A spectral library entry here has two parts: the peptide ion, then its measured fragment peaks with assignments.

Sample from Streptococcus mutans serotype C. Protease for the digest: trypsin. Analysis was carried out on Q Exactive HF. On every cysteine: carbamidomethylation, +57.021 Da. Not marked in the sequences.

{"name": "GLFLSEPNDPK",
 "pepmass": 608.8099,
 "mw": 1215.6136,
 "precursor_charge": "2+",
 "mzs": [84.045, 84.081, 86.097, 101.071, 102.055, 103.054, 110.071, 120.081, 129.066, 129.102, 130.086, 136.075, 143.081, 143.118, 147.112, 157.133, 171.112, 175.119, 181.060, 183.113, 185.128, 187.144, 193.097, 199.070, 199.180, 200.102, 200.138, 201.123, 204.134, 209.055, 213.086, 215.138, 216.008, 216.098, 217.098, 226.081, 226.154, 227.065, 228.134, 229.118, 233.164, 235.107, 244.092, 244.165, 260.197, 261.159, 263.103, 271.139, 273.159, 294.143, 299.171, 303.650, 303.694, 310.174, 311.170, 312.156, 318.180, 320.160, 327.129, 327.166, 330.166, 339.165, 340.163, 357.176, 359.193, 361.244, 365.181, 370.207, 383.194, 410.202, 411.197, 428.212, 440.211, 472.275, 490.287, 499.253, 511.254, 529.262, 543.205, 553.267, 570.287, 582.281, 589.356, 600.301, 624.333, 656.289, 699.326, 700.388, 717.413, 753.411, 786.360, 788.449, 807.398, 859.486, 899.448, 936.438, 972.568, 1023.507, 1046.505, 1064.520],
 "intensities": [140, 120, 719, 52, 110, 41, 35, 1000, 16, 213, 73, 79, 36, 165, 151, 102, 108, 27, 48, 29, 78, 15, 16, 82, 14, 70, 51, 30, 38, 45, 17, 16, 85, 55, 33, 282, 54, 30, 46, 30, 150, 30, 398, 380, 47, 55, 32, 67, 87, 118, 44, 33, 29, 14, 159, 42, 193, 29, 223, 14, 49, 271, 38, 100, 16, 147, 46, 17, 55, 110, 17, 34, 14, 34, 115, 14, 31, 17, 17, 36, 297, 17, 139, 14, 29, 44, 36, 93, 133, 26, 356, 398, 16, 328, 141, 36, 72, 17, 37, 14],
 "label": ["immonium E-H2O", "immonium K-NH3", "immonium L/I", "", "immonium E", "", "", "immonium F", "", "y1-H2O", "y1-NH3", "", "", "a2", "y1", "", "b2", "", "", "", "", "", "", "", "", "", "", "", "", "", "", "", "", "", "", "", "y2-H2O", "", "", "", "", "", "", "y2", "", "", "", "", "", "", "", "", "", "", "", "internal LSE-H2O", "b3", "", "internal PND", "", "internal LSE", "", "", "", "y3", "", "", "", "", "", "", "", "", "", "", "", "", "", "", "", "y5", "", "", "p-NH3++", "", "", "y6", "", "", "", "y7", "", "", "", "y8", "", "", "", "y9", ""]}
Certainty: fairly confident

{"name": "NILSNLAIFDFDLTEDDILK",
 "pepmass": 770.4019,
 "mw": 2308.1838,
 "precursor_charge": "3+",
 "mzs": [183.113, 185.128, 200.139, 201.123, 202.082, 202.124, 215.140, 217.097, 228.135, 231.096, 233.165, 235.107, 260.197, 263.103, 296.195, 297.154, 299.170, 315.166, 330.164, 341.218, 344.143, 351.166, 368.190, 369.178, 373.282, 376.187, 378.128, 386.204, 410.237, 428.249, 459.222, 461.149, 464.244, 473.188, 482.263, 488.307, 499.287, 524.286, 525.195, 542.293, 556.226, 574.234, 579.278, 595.340, 596.314, 603.338, 613.337, 638.353, 655.379, 664.366, 669.308, 674.361, 687.317, 691.373, 692.362, 709.391, 714.364, 721.305, 726.414, 732.376, 805.440, 822.465, 833.425, 839.492, 929.506, 946.510, 1061.533, 1063.525, 1208.601, 1323.632, 1324.615, 1470.699],
 "intensities": [190, 57, 1000, 155, 42, 37, 39, 53, 471, 63, 74, 303, 217, 500, 37, 124, 70, 257, 47, 189, 55, 52, 43, 61, 141, 57, 156, 167, 44, 61, 54, 232, 42, 52, 123, 219, 194, 55, 132, 47, 51, 212, 40, 43, 46, 242, 40, 140, 311, 40, 39, 49, 77, 69, 135, 278, 46, 38, 263, 315, 52, 134, 863, 114, 44, 463, 527, 52, 251, 226, 161, 235],
 "label": ["internal LS-H2O", "internal LA", "a2", "internal LS", "internal SN", "internal LS M+1", "internal LT", "", "b2", "internal TE", "", "internal FD-CO", "y2", "internal FD", "", "internal LSN-H2O", "internal NLA", "internal LSN", "internal DLT", "b3", "internal DDI", "", "", "", "y3", "internal IFD", "internal DFD", "internal SNLA", "b4-H2O", "b4", "", "internal TEDD", "", "internal EDDI", "", "y4", "", "b5-H2O", "internal FDFD", "b5", "", "", "", "", "", "y5", "", "b6-NH3", "b6", "", "", "", "", "", "", "b7-NH3", "y6-H2O", "", "b7", "y6", "", "b8-NH3", "y7", "b8", "", "y8", "y9", "", "y10", "y11", "", "y12"]}
Certainty: confident

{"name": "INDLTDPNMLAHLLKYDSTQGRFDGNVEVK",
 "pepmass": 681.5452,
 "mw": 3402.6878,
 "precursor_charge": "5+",
 "mzs": [246.181, 251.150, 298.139, 303.652, 303.692, 312.155, 322.186, 326.134, 327.132, 343.161, 357.215, 375.223, 409.171, 411.223, 416.263, 426.198, 427.181, 428.244, 435.274, 444.205, 585.959, 616.386, 645.358, 664.320, 679.841, 683.851, 684.101, 684.354, 699.406, 718.857, 719.362, 736.390, 753.701, 759.719, 760.387, 772.471, 776.371, 777.399, 797.752, 841.434, 845.462, 857.900, 878.443, 879.116, 879.451, 883.117, 885.546, 890.482, 900.431, 906.450, 909.417, 911.471, 911.801, 921.947, 949.809, 950.469, 973.490, 978.492, 978.991, 983.479, 991.971, 993.491, 1016.508, 1035.036, 1035.536, 1045.529, 1103.569, 1104.065, 1104.532, 1131.055, 1138.575, 1139.068, 1196.111, 1235.611, 1244.112, 1244.597, 1296.678, 1301.628, 1352.629, 2158.652],
 "intensities": [591, 62, 78, 111, 96, 85, 153, 194, 136, 788, 72, 86, 47, 306, 63, 59, 55, 53, 54, 46, 54, 48, 305, 85, 81, 167, 186, 253, 147, 228, 284, 115, 59, 141, 162, 143, 147, 216, 155, 236, 54, 206, 155, 67, 308, 67, 52, 67, 69, 58, 62, 465, 1000, 184, 156, 178, 56, 203, 271, 174, 54, 71, 58, 72, 202, 73, 82, 236, 78, 79, 63, 190, 141, 60, 247, 221, 53, 57, 70, 51],
 "label": ["y2", "", "", "", "", "", "internal LAH", "b3-NH3", "", "b3", "y3-H2O", "y3", "", "", "", "", "", "", "internal LAHL", "internal NDLT", "", "", "y6", "internal PNMLAH", "", "", "", "", "", "y13++", "b19+++", "", "", "y20+++", "y7", "", "y14++", "", "", "", "b15++", "y15++", "", "y23+++", "", "", "", "", "", "", "", "y24+++", "y24+++ M+1", "y16++", "y25+++", "", "", "y17++", "y17++ M+1", "y26+++", "", "", "", "y18++", "", "y9-H2O", "y19++", "", "", "", "", "y20++", "", "", "", "", "", "", "", ""]}
Certainty: confident